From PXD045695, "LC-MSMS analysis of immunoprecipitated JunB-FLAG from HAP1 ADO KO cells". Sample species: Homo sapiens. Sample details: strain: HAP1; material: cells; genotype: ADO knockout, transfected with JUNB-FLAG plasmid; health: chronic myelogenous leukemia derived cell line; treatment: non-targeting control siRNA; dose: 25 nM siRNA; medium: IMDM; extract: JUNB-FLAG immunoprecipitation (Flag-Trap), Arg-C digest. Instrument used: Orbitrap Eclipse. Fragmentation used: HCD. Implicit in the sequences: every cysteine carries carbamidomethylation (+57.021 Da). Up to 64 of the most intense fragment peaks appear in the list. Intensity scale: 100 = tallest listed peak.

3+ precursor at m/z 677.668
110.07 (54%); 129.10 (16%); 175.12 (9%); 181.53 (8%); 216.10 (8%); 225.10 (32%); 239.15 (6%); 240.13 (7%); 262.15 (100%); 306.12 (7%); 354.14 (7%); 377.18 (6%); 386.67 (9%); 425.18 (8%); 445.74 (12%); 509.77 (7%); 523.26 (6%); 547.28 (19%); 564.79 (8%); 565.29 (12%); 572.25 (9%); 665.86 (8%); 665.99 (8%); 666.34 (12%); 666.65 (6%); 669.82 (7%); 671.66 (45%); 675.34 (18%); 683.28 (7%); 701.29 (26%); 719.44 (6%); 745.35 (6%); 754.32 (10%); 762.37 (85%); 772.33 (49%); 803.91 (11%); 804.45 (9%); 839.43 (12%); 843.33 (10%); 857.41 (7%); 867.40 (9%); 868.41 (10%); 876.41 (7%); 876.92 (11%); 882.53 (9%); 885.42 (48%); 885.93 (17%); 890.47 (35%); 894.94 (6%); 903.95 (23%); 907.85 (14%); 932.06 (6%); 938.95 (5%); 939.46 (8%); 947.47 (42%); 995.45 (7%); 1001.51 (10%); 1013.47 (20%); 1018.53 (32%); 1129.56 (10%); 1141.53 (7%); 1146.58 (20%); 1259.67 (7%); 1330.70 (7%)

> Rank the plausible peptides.
HSEAFEALQQKSQGLDSR
Est. probability: 0.99

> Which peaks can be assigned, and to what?
- 110.07: immonium H
- 175.12: y1
- 216.10: SQ internal
- 225.10: b2
- 262.15: y2
- 354.14: b3
- 377.18: y3
- 386.67: b7²⁺
- 425.18: b4
- 445.74: y8²⁺
- 509.77: y9²⁺
- 547.28: y5
- 564.79: y10-H2O²⁺
- 565.29: y10-NH3²⁺
- 572.25: b5
- 665.86: y12²⁺
- 669.82: b12-H2O²⁺
- 671.66: p-H2O³⁺
- 675.34: y6
- 683.28: b6-H2O
- 701.29: b6
- 745.35: y7-NH3
- 754.32: b7-H2O
- 762.37: y7
- 772.33: b7
- 803.91: y14²⁺
- 839.43: y15²⁺
- 857.41: a8
- 867.40: b8-H2O
- 868.41: b8-H2O 13C
- 876.41: b16-H2O²⁺
- 876.92: b16-NH3²⁺
- 885.42: b8
- 890.47: y8
- 894.94: y16-H2O²⁺
- 903.95: y16²⁺
- 938.95: y17-NH3²⁺
- 939.46: y17-NH3²⁺ 13C
- 947.47: y17²⁺
- 995.45: b9-H2O
- 1001.51: y9-NH3
- 1013.47: b9
- 1018.53: y9
- 1129.56: y10-NH3
- 1141.53: b10
- 1146.58: y10
- 1259.67: y11
- 1330.70: y12

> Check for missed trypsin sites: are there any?
1, C-terminal to K11.

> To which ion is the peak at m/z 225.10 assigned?
m/z 225.10 corresponds to b2, i.e. the first 2 residues (HS), charge 1+.